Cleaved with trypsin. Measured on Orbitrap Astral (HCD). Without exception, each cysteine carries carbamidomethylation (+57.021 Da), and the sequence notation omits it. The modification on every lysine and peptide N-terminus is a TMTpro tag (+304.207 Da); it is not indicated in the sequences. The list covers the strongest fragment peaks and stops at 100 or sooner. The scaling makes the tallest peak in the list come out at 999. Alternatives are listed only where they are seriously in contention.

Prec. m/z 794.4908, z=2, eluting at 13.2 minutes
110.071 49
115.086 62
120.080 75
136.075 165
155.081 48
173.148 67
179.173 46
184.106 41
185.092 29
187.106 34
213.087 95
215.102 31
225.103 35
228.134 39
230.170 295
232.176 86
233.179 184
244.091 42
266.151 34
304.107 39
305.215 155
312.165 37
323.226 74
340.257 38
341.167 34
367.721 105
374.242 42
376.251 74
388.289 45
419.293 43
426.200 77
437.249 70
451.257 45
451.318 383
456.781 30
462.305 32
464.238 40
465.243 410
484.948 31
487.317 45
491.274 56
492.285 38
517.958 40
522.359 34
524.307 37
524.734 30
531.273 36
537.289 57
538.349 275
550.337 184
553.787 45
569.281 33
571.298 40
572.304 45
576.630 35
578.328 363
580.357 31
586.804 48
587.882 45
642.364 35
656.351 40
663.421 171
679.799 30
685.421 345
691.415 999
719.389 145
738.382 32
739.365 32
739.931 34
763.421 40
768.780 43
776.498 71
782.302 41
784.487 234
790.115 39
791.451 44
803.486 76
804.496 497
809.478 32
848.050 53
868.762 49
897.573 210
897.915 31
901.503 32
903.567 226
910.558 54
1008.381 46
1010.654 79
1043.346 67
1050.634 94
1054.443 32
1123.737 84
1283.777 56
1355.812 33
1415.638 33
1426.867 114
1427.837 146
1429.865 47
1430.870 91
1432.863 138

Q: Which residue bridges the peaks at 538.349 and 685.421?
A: The interval measures 147.072 and matches phenylalanine (F), residue mass 147.068.

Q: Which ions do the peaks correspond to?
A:
* 451.32 = y1
* 538.35 = y2
* 685.42 = y3
* 784.49 = y4
* 897.57 = y5
* 1010.65 = y6
* 1123.74 = y7
* 465.24 = b1
* 578.33 = b2
* 691.42 = b3
* 804.50 = b4
* 903.57 = b5
* 1050.63 = b6
* 437.25 = a1
* 550.34 = a2
* 663.42 = a3
* 776.50 = a4
* 340.26 = internal LLI
* 120.08 = immonium F
* 305.22 = tag ion

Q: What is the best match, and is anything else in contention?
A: CLLIVFSK
Estimated probability: 99%
Runners-up: none

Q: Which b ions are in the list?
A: b1, b2, b3, b4, b5 and b6.

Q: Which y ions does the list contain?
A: y1, y2, y3, y4, y5, y6 and y7.